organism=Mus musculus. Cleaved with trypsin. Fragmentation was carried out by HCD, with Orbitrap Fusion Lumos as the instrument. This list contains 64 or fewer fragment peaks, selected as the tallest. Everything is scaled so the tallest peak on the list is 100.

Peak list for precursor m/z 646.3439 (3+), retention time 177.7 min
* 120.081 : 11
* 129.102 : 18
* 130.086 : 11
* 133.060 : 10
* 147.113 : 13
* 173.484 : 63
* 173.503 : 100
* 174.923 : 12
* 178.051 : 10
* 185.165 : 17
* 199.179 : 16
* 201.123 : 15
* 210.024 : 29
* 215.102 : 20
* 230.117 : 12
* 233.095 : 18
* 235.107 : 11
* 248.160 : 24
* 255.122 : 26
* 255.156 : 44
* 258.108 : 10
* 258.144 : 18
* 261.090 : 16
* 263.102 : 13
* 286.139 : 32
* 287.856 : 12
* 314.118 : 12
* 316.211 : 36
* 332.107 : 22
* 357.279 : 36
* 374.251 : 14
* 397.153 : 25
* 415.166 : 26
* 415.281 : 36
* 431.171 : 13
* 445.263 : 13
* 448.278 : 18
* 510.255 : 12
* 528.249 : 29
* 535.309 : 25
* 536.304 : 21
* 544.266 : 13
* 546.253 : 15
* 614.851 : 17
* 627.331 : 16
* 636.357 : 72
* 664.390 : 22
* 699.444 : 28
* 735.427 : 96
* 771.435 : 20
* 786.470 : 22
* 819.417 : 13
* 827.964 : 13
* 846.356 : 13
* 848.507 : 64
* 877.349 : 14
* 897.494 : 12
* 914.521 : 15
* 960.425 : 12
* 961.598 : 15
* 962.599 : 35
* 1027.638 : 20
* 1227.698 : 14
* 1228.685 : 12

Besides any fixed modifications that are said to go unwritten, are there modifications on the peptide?
No modifications to list.

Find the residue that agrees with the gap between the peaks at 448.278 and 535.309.
The gap is 87.031, which matches serine (S), residue mass 87.032.

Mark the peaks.
147.113 is y1; 248.160 is y2; 448.278 is y4; 535.309 is y5; 636.357 is y6; 735.427 is y7; 848.507 is y8; 961.598 is y9; 261.090 is b2; 546.253 is b5; 877.349 is b8; 129.102 is y1-H2O; 130.086 is y1-NH3; 314.118 is b3-H2O; 415.166 is b4-H2O; 528.249 is b5-H2O; 233.095 is a2; 332.107 is internal SED

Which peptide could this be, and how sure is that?
EMATISEDVIIVTSSLTK
Match probability: 99%
Competing matches: none found
Another precursor seems to contribute: DGLLDVVEALQSPLVDKK [z=3] - 286.139 is b3; 699.444 is y6; 786.470 is y7; 1227.698 is y11